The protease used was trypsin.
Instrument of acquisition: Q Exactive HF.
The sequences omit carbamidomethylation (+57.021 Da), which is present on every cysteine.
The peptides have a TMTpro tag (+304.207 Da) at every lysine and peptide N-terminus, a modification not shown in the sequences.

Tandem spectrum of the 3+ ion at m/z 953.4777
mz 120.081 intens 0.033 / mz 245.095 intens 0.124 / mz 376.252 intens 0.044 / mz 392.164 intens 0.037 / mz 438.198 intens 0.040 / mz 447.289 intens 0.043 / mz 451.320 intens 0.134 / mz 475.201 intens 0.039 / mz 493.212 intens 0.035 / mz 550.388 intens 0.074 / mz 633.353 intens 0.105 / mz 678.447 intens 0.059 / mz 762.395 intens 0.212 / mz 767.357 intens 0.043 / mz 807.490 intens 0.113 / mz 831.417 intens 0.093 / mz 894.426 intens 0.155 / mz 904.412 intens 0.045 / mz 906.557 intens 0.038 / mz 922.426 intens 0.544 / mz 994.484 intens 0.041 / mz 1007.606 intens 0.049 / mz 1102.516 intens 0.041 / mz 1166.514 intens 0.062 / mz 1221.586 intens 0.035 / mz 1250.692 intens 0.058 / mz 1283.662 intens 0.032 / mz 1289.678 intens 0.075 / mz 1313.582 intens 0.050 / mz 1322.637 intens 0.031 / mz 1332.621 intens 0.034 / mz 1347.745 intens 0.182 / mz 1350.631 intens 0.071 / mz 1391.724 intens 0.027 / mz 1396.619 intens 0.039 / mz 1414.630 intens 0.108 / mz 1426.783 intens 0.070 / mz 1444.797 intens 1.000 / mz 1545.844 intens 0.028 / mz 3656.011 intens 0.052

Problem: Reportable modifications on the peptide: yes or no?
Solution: Modified: yes (oxidation on M8).

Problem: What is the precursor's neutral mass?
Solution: That works out to 2857.411 Da: (m/z − 1.00728) × 3.

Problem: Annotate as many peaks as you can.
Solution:
- 451.32: y1
- 550.39: y2
- 678.45: y3
- 807.49: y4
- 906.56: y5
- 1007.61: y6
- 1250.69: y9
- 1347.75: y10
- 1444.80: y11
- 1545.84: y12
- 376.25: b1
- 447.29: b2
- 633.35: b4
- 762.40: b5
- 922.43: b6
- 1166.51: b8
- 1313.58: b9
- 1414.63: b10
- 1426.78: y11-H2O
- 904.41: b6-H2O
- 1102.52: b8-CH4SO
- 1350.63: b10-CH4SO
- 1396.62: b10-H2O
- 894.43: a6
- 245.10: PM[+15.9949] internal
- 392.16: PM[+15.9949]F internal
- 438.20: PPGGE internal
- 493.21: PM[+15.9949]FT internal
- 120.08: imm F

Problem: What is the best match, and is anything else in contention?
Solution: AAGEECPM[+15.9949]FTPPGGETVEQVK
Confidence: 99%

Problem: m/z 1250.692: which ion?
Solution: Ion: y9. m/z: 1250.692. Corresponds to the last 9 residues (GGETVEQVK), charge 1+.

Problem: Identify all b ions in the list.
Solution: b1, b2, b4, b5, b6, b8, b9 and b10.

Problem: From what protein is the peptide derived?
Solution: Fructose-2,6-bisphosphatase TIGAR (Tigar, A0A0G2K8S8), residues 109 to 129.

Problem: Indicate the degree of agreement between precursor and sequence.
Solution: Against the calculated m/z of 953.4781, the error is -0.4 ppm.